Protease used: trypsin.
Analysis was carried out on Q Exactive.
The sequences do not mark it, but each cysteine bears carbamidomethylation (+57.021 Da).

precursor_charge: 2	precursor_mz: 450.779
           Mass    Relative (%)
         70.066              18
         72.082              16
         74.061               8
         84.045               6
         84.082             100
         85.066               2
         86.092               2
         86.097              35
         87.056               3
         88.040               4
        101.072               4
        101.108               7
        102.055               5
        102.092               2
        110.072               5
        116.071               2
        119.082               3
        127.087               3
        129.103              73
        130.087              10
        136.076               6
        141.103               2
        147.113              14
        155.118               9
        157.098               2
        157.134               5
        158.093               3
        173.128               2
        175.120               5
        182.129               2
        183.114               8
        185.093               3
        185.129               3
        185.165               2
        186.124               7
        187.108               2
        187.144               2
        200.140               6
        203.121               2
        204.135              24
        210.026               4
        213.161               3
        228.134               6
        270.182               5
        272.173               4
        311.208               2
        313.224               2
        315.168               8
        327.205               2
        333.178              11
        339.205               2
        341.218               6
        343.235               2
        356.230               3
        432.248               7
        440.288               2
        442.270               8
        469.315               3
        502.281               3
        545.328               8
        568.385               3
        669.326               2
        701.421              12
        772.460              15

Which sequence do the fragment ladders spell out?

The precursor m/z of 450.779 at charge 2+ translates to a neutral mass of 899.543 Da.

y series from the C-terminal end, starting value H2O + H+ (19.018):
y1 147.113: +128.095 = K
y2 204.135: +57.022 = G
y3 333.178: +129.043 = E
y4 432.248: +99.070 = V
y5 545.328: +113.080 = L/I
y? 701.421: +156.093 = tentatively R, or G + V, order unknown
y? 772.460: +71.039 = A
MH+ exceeds the last y ion by 128.09, corresponding to K

Beginning at a proton (1.007), read the b ions from the N-terminus:
b2 200.140: +199.133 = tentatively A + K, order unknown
b? 356.230: +156.090 = tentatively R, or G + V, order unknown
b? 469.315: +113.085 = L/I
b? 568.385: +99.070 = V
What remains between the final b ion and the whole peptide (MH+, less water)? 314.16 = tentatively K + W, or Q + W, order unknown

Reading, N- to C-terminus: KA[156.090 Da]LVEGK (unresolved stretches are given as masses). I and L are not distinguished.

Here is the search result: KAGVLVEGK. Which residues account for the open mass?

The gap of 156.090 is GV, calculated 156.090.
Calculated mass 899.544 Da; observed 899.543 Da.

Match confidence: secure, 99%
Fragment matches:
72.08	imm(V)
84.05	imm(E-18)
84.08	imm(K-17)
86.10	imm(L/I)
101.11	a1
102.06	imm(E)
129.10	y1-18
130.09	y1-17
147.11	y1
182.13	b2-18
183.11	b2-17
186.12	y2-18
187.11	y2-17
200.14	b2
204.14	y2
228.13	int(AGV)
270.18	int(GVL)
315.17	y3-18
333.18	y3
339.21	b4-17
341.22	int(AGVL)
356.23	b4
432.25	y4
442.27	p-17^2
469.32	b5
545.33	y5
568.39	b6
701.42	y7
772.46	y8